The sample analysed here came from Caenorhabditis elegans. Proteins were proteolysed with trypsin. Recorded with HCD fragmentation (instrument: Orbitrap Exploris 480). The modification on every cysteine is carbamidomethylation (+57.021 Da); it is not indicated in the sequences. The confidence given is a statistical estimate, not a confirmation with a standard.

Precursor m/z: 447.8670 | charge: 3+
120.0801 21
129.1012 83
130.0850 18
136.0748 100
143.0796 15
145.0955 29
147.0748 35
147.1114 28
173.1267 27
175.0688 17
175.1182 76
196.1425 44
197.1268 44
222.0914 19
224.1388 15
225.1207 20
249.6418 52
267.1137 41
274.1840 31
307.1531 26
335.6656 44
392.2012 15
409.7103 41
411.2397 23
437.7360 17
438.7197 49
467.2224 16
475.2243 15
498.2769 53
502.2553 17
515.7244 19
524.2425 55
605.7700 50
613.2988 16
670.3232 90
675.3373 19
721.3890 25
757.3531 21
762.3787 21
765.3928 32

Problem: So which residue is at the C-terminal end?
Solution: R, arginine.

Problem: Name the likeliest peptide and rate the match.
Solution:
* MYNDASDDVRR	99%

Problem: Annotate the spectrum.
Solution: y1 = 175.1182 | y7++ = 409.7103 | y8++ = 467.2224 | y9++ = 524.2425 | y10++ = 605.7700 | y9-NH3++ = 515.7244 | a2 = 267.1137 | imm(Y) = 136.0748

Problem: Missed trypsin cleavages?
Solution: After R10; 1 in total.